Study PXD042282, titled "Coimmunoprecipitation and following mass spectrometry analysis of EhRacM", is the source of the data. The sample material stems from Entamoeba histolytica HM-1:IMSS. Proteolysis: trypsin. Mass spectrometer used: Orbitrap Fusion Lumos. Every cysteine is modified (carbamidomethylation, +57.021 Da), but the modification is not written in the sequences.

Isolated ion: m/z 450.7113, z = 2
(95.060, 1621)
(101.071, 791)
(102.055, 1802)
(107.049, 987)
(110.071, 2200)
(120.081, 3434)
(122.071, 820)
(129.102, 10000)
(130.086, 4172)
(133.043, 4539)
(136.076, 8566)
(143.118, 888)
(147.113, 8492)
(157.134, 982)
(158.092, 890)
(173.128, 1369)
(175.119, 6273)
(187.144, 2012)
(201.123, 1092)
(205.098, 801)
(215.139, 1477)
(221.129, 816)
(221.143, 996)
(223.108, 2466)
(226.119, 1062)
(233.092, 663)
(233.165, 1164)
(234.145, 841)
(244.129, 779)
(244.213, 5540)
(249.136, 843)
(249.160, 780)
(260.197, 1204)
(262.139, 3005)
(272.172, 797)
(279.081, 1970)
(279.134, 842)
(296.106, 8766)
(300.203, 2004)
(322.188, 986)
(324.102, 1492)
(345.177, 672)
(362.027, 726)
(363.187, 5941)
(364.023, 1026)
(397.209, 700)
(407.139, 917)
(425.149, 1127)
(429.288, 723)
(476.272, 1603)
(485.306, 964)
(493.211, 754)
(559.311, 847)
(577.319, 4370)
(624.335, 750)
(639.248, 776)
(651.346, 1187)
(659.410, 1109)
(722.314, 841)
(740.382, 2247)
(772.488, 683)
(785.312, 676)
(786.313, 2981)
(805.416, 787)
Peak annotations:
129.10 → y(1)-H2O+
296.11 → a(2)+
136.08 → imm. Y
147.11 → y(1)+
363.19 → y(3)+
133.04 → a(1)+
577.32 → y(5)+
130.09 → y(1)-NH3+
262.14 → y(2)+
740.38 → y(6)+
187.14 → int(TI-CO)
476.27 → y(4)+
324.10 → b(2)+
215.14 → int(TI)
425.15 → b(3)+
407.14 → b(3)-H2O+
559.31 → y(5)-H2O+
244.13 → y(2)-H2O+
345.18 → y(3)-H2O+
Assignment: CYTITDK
Estimated probability: 99%
Molecular formula: C38H61N9O14S; Backbone bonds with an ion: 6 of 6; Neutral mass: 899.408 Da; Stretches of unproven order: none